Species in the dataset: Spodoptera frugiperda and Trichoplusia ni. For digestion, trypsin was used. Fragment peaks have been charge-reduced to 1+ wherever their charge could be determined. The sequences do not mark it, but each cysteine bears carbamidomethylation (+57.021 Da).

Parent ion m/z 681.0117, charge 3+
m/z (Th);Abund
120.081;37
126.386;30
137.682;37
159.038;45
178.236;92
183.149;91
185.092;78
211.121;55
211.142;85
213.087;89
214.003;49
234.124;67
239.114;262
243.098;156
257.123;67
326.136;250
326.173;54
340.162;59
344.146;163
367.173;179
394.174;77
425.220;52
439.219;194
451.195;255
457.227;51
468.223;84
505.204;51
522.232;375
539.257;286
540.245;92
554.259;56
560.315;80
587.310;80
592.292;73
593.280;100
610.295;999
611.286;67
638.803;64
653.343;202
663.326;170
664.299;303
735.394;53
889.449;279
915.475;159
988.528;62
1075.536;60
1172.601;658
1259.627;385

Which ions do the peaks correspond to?
y5 at 560.315 | y8 at 889.449 | y9 at 988.528 | y10 at 1075.536 | y11 at 1172.601 | y12 at 1259.627 | y14++ at 735.394 | b2 at 243.098 | b3 at 344.146 | b4 at 457.227 | b3-H2O at 326.136 | b4-H2O at 439.219 | LDP internal at 326.173

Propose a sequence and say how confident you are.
{"(ac)-AETLDPLSPSVNSQANISR": "99%"}

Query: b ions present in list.
b2, b3 and b4.

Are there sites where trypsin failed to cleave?
There are none.

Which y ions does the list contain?
y5, y8, y9, y10, y11, y12 and y14.

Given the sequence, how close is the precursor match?
The computed m/z is 681.0114; the error is therefore +0.4 ppm.